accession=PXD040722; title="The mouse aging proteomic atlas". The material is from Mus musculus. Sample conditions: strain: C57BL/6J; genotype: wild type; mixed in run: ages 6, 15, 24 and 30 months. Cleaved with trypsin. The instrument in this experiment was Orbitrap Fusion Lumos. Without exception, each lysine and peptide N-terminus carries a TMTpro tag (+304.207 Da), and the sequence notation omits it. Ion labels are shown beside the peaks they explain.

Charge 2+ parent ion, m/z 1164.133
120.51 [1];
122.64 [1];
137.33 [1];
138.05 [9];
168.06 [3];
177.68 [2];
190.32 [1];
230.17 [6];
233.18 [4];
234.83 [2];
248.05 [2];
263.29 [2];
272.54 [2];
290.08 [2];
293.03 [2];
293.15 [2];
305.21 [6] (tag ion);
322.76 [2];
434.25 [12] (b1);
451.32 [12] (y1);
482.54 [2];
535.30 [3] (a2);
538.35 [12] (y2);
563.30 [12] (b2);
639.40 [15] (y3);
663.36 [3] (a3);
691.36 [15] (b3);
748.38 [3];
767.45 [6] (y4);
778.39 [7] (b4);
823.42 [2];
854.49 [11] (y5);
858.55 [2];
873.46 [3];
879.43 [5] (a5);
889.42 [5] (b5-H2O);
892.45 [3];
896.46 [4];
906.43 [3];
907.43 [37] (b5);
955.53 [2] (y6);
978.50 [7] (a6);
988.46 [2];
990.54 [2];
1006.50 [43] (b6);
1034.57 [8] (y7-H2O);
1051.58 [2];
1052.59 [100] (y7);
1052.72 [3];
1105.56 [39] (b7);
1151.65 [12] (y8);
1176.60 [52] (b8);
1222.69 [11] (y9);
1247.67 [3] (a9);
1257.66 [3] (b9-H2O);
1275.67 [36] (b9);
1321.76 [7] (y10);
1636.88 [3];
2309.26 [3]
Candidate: EEQSEVVAVPTSQTSK
P(correct): 99%
Modified residues: only the fixed ones
Molecular formula: C87[13C]14H169N21[15N]4O36
Share of listed intensity explained: 86%
Cleavages seen: 15 of 15
Observed mass: 2326.251 Da
Stretches of unproven order: none